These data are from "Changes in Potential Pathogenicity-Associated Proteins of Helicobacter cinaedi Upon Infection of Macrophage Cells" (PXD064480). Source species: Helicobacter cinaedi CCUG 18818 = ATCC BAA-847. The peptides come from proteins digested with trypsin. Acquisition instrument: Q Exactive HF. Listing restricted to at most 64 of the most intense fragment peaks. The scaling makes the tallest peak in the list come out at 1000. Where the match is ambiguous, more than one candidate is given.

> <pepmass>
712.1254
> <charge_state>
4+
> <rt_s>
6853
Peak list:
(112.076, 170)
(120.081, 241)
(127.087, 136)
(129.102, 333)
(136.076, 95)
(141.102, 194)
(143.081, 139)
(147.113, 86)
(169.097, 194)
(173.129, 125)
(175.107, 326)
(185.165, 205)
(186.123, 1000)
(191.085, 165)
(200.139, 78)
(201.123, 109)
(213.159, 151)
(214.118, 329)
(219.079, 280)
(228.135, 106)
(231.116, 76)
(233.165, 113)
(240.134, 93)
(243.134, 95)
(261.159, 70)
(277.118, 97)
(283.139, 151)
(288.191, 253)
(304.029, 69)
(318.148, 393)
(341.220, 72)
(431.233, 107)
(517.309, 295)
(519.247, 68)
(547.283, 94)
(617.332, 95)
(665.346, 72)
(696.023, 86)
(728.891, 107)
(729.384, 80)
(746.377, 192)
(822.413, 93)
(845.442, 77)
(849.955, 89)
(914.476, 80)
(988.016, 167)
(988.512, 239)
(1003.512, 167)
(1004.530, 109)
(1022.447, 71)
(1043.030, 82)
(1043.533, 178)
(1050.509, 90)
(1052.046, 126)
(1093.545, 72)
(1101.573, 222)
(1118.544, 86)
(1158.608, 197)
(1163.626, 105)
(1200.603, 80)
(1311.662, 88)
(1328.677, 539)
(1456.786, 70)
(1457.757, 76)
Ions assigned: y1 +K = 147.113 | y4 +VRD = 517.309 | y6 +ND = 746.377 | y7 +V = 845.442 | y9 +SA = 1003.512 | y10 +D = 1118.544 | y12 +PL = 1328.677 | y13 +K = 1456.786 | y13^2 = 728.891 | y15^2 +LE = 849.955 | y16^2 +E = 914.476 | y17^2 +F = 988.016 | y18^2 +Q = 1052.046 | y19^2 +V = 1101.573 | b2 +NV = 214.118 | y1-H2O = 129.102 | y12-NH3 = 1311.662 | y18-H2O^2 = 1043.030 | y18-NH3^2 = 1043.533 | b3-H2O = 283.139 | a2 = 186.123 | int VI-CO = 185.165 | int SM-CO = 191.085 | int VQ-CO = 200.139 | int VI = 213.159 | int SM = 219.079 | int VQ = 228.135 | int MV = 231.116 | int EL = 243.134 | int FE = 277.118 | int VSM = 318.148 | int IVQ = 341.220 | int SMVI = 431.233 | int FELE = 519.247 | imm(F) = 120.081 | y17^2 13C = 988.512
Possible identities:
  NVSMVIVQFELEKPLDSAVNDVRDK (99%)
Monoisotopic mass: 2844.4691 Da | Error: +1.2 ppm | Intensity explained: 67% | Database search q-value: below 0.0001 | Protein match: Acriflavine resistance protein (HCBAA847_0630, A0AAI8QGE3) | Position in protein: 85-109 | Species: Helicobacter cinaedi | Precursor neutral mass: 2844.472 Da